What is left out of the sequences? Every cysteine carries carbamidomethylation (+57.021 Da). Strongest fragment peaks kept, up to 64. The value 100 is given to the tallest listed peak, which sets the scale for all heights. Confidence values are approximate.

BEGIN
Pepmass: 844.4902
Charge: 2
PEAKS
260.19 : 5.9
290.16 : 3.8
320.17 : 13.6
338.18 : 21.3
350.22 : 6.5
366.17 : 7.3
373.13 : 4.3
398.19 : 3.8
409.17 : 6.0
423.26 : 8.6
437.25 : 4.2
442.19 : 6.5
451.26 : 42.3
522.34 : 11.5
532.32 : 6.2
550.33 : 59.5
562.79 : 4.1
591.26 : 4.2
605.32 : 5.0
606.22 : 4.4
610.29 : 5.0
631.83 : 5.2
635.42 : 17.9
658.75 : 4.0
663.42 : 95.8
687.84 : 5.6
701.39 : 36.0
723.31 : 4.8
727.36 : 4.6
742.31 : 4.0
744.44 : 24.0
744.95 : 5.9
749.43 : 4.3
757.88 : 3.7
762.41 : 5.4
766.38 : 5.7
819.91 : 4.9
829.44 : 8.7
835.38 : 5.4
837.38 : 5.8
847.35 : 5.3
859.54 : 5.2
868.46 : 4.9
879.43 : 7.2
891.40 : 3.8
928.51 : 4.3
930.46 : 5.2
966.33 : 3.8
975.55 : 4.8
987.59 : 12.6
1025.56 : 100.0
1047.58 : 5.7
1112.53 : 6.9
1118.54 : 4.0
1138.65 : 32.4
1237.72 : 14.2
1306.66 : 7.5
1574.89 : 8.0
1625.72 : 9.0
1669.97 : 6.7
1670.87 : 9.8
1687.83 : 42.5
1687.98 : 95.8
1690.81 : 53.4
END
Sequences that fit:
1. ISHLVLPVQPENTLK	0.99
PTMs: none; Formula: C77H130N20O22; Bonds covered: 10 of 14; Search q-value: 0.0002; Protein match: Torsin-1A-interacting protein 1 (Tor1aip1, Q921T2); Residues: 576-590; Neutral mass: 1686.966 Da; Order taken from the database: P10-T13, L14-K15
Peak assignments: 260.19 [y2], 320.17 [b3-H2O], 338.18 [b3], 350.22 [internal HLV], 437.25 [internal SHLV], 451.26 [b4], 522.34 [a5], 532.32 [b5-H2O], 550.33 [b5], 663.42 [b6], 701.39 [y6], 744.44 [y13 2+], 829.44 [y7], 859.54 [b8], 928.51 [y8], 987.59 [b9], 1025.56 [y9], 1138.65 [y10], 1237.72 [y11], 1574.89 [y14], 1687.98 [prec]

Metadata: The sample material stems from Mus musculus. Recorded for this sample: material: sperm from caudal epididymis; time: 8 weeks old; multiplexed genotypes: Tmem232 knockout and wild type. Proteins were proteolysed with trypsin. Instrument of acquisition: timsTOF Pro. Multiply charged fragments may be listed at their singly charged m/z, since the data were charge-deconvoluted.